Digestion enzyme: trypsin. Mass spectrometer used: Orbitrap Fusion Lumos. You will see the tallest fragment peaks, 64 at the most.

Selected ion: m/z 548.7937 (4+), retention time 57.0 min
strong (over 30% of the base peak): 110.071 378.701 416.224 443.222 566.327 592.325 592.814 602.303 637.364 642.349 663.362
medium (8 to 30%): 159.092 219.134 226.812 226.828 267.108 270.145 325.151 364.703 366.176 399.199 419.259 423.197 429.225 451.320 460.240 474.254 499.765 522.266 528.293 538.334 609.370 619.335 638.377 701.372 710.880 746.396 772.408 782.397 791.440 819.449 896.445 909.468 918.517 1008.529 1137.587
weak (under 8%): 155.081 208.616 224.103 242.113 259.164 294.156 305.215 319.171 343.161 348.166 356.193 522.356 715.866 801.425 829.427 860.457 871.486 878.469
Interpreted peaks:
y4 416.224
b3 592.325
b4 663.362
imm. H 110.071
b10 2+ 642.349
b9 2+ 592.814
y5 602.303
y8 909.468
imm. W 159.092
b11 3+ 474.254
y7 772.408
y6 701.372
b8 2+ 528.293
b12 2+ 746.396
y4-NH3 399.199
b6 819.449
b11 2+ 710.880
b7 918.517
internal HE 267.108
internal GVHE 423.197
y9 1008.529
y10 1137.587
internal VHE 366.176
y13 2+ 715.866
internal PG 155.081
internal PGS 242.113
internal PGS-H2O 224.103
internal DAVG 343.161
y4 2+ 208.616
internal VHE-H2O 348.166
internal GVH 294.156
cleaved tag 305.215
y3 319.171
Possible peptides:
1. (tmtpro)-TADAVGVHEVHAVWPGSR (confidence 99%)
Mods: a TMTpro tag on the N-terminus; Elemental formula: C91[13C]7H151N27[15N]2O28; Calculated monoisotopic mass: 2191.1459 Da; Error: -0.1 ppm; Explained intensity: 51%; Bond coverage: 13 of 17; Neutral mass: 2191.146 Da